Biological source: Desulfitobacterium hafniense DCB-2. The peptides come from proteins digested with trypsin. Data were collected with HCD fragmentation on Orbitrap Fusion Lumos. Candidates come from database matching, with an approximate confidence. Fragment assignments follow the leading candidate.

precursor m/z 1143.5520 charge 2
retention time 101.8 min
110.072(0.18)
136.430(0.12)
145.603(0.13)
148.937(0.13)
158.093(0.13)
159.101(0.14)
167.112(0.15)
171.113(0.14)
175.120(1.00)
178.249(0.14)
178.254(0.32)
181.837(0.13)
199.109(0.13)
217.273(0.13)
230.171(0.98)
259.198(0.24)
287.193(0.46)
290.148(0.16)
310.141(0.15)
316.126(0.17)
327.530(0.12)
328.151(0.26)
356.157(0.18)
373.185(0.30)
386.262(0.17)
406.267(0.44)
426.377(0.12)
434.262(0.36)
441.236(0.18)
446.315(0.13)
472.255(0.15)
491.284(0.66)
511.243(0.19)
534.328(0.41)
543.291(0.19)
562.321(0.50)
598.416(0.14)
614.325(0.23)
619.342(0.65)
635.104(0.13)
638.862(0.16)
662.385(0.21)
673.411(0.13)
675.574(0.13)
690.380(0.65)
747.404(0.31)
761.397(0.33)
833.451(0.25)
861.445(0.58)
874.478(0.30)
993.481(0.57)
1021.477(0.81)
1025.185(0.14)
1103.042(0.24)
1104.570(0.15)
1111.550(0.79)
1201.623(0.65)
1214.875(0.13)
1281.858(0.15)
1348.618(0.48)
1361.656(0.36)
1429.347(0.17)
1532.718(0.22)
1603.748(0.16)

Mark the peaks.
y1 175.120; y2 290.148; b1 287.193; b2 434.262; b3 491.284; b4 562.321; b5 619.342; b6 690.380; b7 747.404; b8 861.445; b9 1021.477; b12 1348.618; y1-NH3 158.093; y3-CH4SO 373.185; y4-CH4SO 472.255; y5-CH4SO 543.291; y6-CH4SO 614.325; y7-CH4SO 761.397; y8-CH4SO 874.478; y10-CH4SO 1104.570; y11-CH4SO 1201.623; y12-CH4SO 1361.656; y14-CH4SO 1532.718; a1 259.198; a2 406.267; a4 534.328; a6 662.385; a8 833.451; a9 993.481; prec-CH4SO++ 1111.550; internal-PTE-H2O 310.141; internal-PTE 328.151; internal-PTEI 441.236; tag ion 230.171

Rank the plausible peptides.
(tmt)-GFGAGAGNC(cam)PTEIFAAVM(ox)DR
Estimated confidence: near certain, 99%